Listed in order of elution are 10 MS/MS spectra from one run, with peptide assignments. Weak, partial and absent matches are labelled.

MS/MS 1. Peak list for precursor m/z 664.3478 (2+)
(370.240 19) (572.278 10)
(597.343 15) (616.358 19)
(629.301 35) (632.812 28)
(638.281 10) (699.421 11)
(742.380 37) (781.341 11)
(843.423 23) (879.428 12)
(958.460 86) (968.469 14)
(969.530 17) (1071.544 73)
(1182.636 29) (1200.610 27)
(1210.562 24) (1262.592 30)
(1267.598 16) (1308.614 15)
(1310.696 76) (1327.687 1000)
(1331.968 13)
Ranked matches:
  KQLDTLGN(-nh3)DKGR | leaning
Neutral mass: 1326.681 Da
Matched peaks: 958.460 -> y_9+ | 1071.544 -> y_10+ | 742.380 -> y_7+ | 629.301 -> y_6+ | 843.423 -> y_8+ | 370.240 -> b_3+ | 968.469 -> b_9+ | 572.278 -> y_5+

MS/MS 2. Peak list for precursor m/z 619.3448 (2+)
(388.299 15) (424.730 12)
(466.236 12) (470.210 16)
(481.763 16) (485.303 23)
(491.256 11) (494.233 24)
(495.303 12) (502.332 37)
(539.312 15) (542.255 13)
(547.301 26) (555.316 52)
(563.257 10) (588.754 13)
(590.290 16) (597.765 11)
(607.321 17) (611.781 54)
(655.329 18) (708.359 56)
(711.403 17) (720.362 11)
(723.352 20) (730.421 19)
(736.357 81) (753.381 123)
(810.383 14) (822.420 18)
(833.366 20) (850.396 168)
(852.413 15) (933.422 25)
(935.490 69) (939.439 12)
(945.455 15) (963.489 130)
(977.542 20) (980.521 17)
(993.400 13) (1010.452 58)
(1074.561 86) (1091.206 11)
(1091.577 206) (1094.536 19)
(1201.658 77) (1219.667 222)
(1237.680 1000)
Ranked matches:
  LRAEIENIKK, carrying an aluminium ion in place of three protons (+23.958 Da) at an undetermined site | fairly confident
Protein match: Keratin, type II cytoskeletal 4 (KRT4, P19013); Residues: 365-374; Protein's organism: Homo sapiens; Neutral mass: 1236.675 Da
Matched peaks: 1237.680 -> precursor+ | 1091.577 -> b_9+ | 850.396 -> b_7+ | 963.489 -> b_8+ | 1074.561 -> b_9-NH3+ | 736.357 -> b_6+ | 935.490 -> a_8+ | 708.359 -> a_6+ | 502.332 -> y_4+ | 494.233 -> b_4+ | 485.303 -> y_4-NH3+ | 833.366 -> b_7-NH3+ | 607.321 -> b_5+ | 590.290 -> b_5-NH3+ | 945.455 -> b_8-H2O+ | 388.299 -> y_3+ | 466.236 -> a_4+

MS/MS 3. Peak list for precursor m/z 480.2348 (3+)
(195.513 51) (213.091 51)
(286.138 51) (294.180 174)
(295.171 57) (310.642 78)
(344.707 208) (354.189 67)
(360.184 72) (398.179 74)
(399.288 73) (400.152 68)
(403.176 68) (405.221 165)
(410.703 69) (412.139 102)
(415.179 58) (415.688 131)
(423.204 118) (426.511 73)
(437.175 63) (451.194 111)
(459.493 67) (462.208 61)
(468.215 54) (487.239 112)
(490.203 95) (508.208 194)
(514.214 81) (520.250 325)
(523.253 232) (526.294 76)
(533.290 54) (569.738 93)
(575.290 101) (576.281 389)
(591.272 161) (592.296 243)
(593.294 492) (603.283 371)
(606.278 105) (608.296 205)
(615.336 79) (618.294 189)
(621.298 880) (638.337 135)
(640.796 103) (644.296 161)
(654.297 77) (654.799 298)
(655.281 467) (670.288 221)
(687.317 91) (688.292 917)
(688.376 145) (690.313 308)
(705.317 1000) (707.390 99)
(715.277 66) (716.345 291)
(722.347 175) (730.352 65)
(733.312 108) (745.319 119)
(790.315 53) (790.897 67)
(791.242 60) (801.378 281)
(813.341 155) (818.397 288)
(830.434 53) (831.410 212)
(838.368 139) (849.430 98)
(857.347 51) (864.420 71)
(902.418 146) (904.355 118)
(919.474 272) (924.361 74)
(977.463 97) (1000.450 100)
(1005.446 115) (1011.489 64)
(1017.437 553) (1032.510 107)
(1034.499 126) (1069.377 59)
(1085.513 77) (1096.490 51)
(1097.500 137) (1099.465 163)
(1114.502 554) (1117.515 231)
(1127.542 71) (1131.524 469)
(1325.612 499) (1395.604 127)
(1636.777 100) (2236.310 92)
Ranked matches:
  LGHPDTLN(-nh3)QGEFK | leaning
Neutral mass: 1437.683 Da
Matched peaks: 705.317 -> y_6+ | 688.292 -> y_6-NH3+ | 621.298 -> b_6+ | 1114.502 -> y_10-NH3+ | 1017.437 -> y_9-NH3+ | 1325.612 -> y_12+ | 1131.524 -> y_10+ | 603.283 -> b_6-H2O+ | 520.250 -> b_5+ | 654.799 -> y_12-NH3++ | 818.397 -> y_7+ | 801.378 -> y_7-NH3+ | 831.410 -> b_8+ | 608.296 -> y_5+ | 294.180 -> y_2+ | 405.221 -> b_4+ | 591.272 -> y_5-NH3+ | 902.418 -> y_8-NH3+ | 1034.499 -> y_9+ | 451.194 -> int. HPDT | 687.317 -> y_6-H2O+ | 654.297 -> y_12-H2O++

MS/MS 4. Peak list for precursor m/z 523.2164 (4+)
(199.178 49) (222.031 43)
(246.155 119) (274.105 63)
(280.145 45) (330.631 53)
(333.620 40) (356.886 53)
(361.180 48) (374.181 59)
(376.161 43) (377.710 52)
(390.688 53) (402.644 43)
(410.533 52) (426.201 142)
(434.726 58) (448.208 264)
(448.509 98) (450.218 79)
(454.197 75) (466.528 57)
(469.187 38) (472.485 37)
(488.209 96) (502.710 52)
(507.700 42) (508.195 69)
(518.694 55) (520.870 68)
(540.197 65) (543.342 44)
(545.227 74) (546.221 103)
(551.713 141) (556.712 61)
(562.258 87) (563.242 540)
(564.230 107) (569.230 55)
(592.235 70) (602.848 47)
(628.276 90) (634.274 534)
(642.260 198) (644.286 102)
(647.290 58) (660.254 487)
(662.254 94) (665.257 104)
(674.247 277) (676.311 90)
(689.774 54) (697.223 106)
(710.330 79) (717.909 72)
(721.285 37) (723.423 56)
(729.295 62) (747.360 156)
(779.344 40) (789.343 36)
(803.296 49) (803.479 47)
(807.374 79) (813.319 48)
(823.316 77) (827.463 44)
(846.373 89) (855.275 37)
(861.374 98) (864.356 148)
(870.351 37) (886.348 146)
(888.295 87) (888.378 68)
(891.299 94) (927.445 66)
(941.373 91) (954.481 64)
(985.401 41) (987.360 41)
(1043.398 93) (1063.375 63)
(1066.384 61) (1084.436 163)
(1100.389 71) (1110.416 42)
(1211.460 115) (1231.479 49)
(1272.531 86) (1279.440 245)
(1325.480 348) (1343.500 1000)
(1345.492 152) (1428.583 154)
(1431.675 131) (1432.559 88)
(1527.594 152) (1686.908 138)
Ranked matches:
  GDRSEDFGVNEDLADSDAR, carrying a sodium ion in place of a proton (+21.982 Da) at an undetermined site | fairly confident
Protein match: Annexin A1 (ANXA1, P04083); Residues: 186-204; Protein's organism: Homo sapiens; Neutral mass: 2088.836 Da
Matched peaks: 1343.500 -> b_12+ | 563.242 -> y_5+ | 634.274 -> y_6+ | 660.254 -> b_6+ | 1325.480 -> b_12-H2O+ | 448.208 -> y_4+ | 747.360 -> y_7+ | 246.155 -> y_2+ | 1211.460 -> b_11-NH3+ | 564.230 -> y_10++ | 488.209 -> int. DRSE | 545.227 -> b_5+ | 374.181 -> y_7++ | 330.631 -> b_6++ | 813.319 -> b_15-NH3++ | 361.180 -> y_3+ | 1110.416 -> y_10-NH3+

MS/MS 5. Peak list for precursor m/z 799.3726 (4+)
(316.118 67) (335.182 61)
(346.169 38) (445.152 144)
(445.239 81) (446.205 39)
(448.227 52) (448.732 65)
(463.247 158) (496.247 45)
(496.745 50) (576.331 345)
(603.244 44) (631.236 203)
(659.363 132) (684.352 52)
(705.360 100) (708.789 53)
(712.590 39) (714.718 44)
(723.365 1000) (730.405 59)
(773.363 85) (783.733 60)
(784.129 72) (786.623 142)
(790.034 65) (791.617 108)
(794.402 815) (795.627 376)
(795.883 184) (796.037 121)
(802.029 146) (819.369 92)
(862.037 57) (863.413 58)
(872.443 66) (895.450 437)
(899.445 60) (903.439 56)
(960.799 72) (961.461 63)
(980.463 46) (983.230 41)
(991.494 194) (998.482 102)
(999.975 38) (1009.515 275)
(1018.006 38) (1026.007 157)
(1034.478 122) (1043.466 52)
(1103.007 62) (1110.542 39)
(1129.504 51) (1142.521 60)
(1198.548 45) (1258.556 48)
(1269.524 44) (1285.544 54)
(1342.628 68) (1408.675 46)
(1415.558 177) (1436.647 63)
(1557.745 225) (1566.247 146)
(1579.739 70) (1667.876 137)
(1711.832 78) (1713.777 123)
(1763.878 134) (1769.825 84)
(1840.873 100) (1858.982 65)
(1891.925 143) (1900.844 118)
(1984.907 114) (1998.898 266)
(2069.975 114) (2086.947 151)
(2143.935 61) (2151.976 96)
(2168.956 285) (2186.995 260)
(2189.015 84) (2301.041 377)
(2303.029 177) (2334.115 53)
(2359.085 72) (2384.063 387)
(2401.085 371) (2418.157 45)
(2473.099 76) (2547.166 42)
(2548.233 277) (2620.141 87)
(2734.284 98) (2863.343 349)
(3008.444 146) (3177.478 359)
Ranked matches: unassigned
Neutral mass: 3193.461 Da

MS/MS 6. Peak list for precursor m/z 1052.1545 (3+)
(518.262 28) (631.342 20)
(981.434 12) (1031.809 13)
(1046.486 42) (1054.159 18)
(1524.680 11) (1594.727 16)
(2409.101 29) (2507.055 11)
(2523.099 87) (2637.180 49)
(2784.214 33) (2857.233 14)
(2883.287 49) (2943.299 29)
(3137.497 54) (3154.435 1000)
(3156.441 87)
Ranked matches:
  VLSAM(ox)INSNDDN(deam)GVLAGNWSGTYTGGRDPR | doubtful
  VLSAM(ox)IN(deam)SNDDNGVLAGNWSGTYTGGRDPR | doubtful
  VLSAM(ox)INSN(deam)DDNGVLAGNWSGTYTGGRDPR | doubtful
  VLSAM(ox)INSNDDNGVLAGN(deam)WSGTYTGGRDPR | doubtful
Neutral mass: 3153.442 Da
Matched peaks for the leading candidate: 3154.435 -> precursor+ | 2883.287 -> b_28+ | 2637.180 -> y_25+ | 2784.214 -> y_26+ | 518.262 -> b_5+ | 631.342 -> b_6+ | 1594.727 -> y_15+ | 981.434 -> y_28+++ | 2507.055 -> y_24-NH3+

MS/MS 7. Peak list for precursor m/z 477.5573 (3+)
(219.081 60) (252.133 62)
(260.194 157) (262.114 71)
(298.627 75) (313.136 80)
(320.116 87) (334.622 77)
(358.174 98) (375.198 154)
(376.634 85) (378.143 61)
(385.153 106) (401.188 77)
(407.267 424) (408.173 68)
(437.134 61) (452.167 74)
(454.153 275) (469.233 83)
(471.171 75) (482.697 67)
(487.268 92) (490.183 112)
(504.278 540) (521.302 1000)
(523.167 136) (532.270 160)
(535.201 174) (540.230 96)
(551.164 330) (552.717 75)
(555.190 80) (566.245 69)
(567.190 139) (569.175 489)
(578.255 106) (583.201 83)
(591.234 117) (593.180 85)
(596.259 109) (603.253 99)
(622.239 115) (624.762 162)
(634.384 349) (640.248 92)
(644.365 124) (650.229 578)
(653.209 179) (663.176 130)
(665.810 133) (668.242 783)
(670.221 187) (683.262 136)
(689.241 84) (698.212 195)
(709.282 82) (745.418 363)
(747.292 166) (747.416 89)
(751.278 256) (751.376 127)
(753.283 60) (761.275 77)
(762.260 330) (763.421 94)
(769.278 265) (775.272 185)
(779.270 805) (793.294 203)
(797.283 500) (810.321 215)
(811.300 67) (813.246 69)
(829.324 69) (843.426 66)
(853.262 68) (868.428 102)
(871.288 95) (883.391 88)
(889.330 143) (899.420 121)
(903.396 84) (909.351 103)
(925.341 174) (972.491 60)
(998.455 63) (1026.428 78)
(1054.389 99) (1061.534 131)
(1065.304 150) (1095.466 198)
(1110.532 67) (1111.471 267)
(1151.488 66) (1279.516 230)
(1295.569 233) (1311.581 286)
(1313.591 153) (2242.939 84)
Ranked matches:
  VDSLNDEINFLK with an aluminium ion in place of three protons (+23.958 Da) (unlocalised) | tentative
Neutral mass: 1429.650 Da
Matched peaks: 521.302 -> y_4+ | 779.270 -> b_7-H2O+ | 668.242 -> b_6+ | 650.229 -> b_6-H2O+ | 504.278 -> y_4-NH3+ | 797.283 -> b_7+ | 407.267 -> y_3+ | 745.418 -> y_6-H2O+ | 634.384 -> y_5+ | 535.201 -> b_5-H2O+ | 260.194 -> y_2+ | 375.198 -> int. INF | 1313.591 -> y_11-H2O+ | 763.421 -> y_6+ | 640.248 -> a_6+

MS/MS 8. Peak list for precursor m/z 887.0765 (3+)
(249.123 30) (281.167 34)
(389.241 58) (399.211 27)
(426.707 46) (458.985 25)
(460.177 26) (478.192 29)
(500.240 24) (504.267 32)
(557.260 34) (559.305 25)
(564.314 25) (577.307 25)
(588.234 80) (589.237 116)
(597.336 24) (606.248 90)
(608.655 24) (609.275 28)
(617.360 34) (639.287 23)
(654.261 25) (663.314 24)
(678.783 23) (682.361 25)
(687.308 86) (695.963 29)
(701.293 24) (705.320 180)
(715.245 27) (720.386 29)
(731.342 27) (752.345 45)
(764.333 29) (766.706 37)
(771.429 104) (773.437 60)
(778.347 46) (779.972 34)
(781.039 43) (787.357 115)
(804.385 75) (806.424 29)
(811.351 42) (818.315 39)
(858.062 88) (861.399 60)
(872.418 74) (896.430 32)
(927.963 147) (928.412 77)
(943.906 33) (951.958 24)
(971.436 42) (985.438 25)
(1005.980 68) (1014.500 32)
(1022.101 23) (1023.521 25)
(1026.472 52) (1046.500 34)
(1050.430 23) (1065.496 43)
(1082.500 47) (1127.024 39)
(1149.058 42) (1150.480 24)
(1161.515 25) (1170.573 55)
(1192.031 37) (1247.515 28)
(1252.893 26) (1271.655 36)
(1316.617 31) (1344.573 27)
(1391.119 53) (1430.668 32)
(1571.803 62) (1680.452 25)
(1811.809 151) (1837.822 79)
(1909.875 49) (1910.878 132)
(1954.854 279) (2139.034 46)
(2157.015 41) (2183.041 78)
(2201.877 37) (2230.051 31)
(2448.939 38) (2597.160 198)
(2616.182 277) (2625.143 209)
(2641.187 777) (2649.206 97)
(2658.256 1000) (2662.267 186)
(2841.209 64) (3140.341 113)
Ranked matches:
  EFSNQVVGQVNVEM(ox)DATPGIDLTR with an aluminium ion in place of three protons (+23.958 Da) (unlocalised) | tentative
Neutral mass: 2658.208 Da
Matched peaks: 705.320 -> b_6+ | 787.357 -> b_7-NH3+ | 771.429 -> y_7+ | 606.248 -> b_5+ | 687.308 -> b_6-H2O+ | 588.234 -> b_5-H2O+ | 1837.822 -> y_17-H2O+ | 928.412 -> y_17++ | 804.385 -> b_7+ | 861.399 -> b_8+ | 389.241 -> y_3+ | 1082.500 -> y_10+ | 971.436 -> b_9-H2O+ | 1192.031 -> y_22++ | 617.360 -> y_5+ | 1430.668 -> b_13+ | 504.267 -> y_4+ | 249.123 -> a_2+ | 478.192 -> b_4+ | 460.177 -> b_4-H2O+

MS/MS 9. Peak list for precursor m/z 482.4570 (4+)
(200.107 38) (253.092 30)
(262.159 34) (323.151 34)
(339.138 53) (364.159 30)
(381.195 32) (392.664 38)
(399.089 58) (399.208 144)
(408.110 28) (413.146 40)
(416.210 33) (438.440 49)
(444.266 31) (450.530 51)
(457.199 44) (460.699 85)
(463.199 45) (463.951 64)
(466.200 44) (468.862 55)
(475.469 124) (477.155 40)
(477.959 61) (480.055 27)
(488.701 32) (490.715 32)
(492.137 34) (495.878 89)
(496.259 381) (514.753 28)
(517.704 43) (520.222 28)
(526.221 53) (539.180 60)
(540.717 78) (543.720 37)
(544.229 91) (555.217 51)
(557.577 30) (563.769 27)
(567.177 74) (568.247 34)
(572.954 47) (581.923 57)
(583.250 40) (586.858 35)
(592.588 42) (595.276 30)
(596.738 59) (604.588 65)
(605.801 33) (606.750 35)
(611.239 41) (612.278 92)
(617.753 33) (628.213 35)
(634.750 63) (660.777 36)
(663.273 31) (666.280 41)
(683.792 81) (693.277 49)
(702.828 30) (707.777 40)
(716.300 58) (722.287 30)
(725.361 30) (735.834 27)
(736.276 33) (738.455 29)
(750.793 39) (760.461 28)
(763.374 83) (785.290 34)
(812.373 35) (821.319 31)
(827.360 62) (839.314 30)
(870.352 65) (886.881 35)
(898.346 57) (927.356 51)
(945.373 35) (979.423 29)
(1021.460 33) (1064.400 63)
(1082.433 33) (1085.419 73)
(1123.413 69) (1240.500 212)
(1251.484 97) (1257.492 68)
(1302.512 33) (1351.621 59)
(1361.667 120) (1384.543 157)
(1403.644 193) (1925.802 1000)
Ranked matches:
  GPSWDPFRDWYPHSR with an aluminium ion in place of three protons (+23.958 Da) (unlocalised) | doubtful
Neutral mass: 1925.799 Da
Matched peaks: 496.259 -> y_4+ | 399.208 -> y_3+ | 1251.484 -> b_10-NH3+ | 567.177 -> b_5+ | 634.750 -> b_10++ | 1064.400 -> b_9-H2O+ | 477.959 -> precursor-H2O++++ | 539.180 -> a_5+ | 716.300 -> b_11++ | 707.777 -> b_11-NH3++ | 200.107 -> y_3++ | 886.881 -> y_13++ | 1082.433 -> b_9+ | 381.195 -> y_3-H2O+

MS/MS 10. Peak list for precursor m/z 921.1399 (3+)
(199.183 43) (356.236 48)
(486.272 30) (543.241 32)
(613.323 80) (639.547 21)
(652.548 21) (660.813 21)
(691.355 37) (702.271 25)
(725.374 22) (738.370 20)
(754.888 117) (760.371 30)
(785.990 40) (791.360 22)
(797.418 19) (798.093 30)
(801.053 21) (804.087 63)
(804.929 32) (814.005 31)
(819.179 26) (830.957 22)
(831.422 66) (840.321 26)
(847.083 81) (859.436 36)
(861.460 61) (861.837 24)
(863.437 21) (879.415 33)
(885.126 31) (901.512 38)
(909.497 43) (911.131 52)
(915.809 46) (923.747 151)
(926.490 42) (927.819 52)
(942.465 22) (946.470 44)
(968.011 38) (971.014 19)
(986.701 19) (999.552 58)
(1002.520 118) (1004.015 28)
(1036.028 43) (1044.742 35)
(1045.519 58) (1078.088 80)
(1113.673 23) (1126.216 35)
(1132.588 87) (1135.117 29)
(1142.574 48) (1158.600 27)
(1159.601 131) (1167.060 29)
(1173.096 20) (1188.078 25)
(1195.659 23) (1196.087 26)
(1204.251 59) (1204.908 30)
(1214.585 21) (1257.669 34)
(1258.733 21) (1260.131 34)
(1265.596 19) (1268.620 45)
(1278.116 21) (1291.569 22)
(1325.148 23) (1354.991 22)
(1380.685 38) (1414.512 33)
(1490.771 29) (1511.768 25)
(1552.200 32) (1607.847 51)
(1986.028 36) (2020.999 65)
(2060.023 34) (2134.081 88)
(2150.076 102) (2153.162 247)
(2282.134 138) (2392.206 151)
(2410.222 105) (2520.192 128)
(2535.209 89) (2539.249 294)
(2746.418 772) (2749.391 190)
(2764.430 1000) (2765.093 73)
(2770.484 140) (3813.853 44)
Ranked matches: no reliable match
Neutral mass: 2760.398 Da

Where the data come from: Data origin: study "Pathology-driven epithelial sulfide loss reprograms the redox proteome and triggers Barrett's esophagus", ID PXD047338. The analysed material came from Homo sapiens. The digesting enzyme was trypsin. Instrument | timsTOF Pro 2.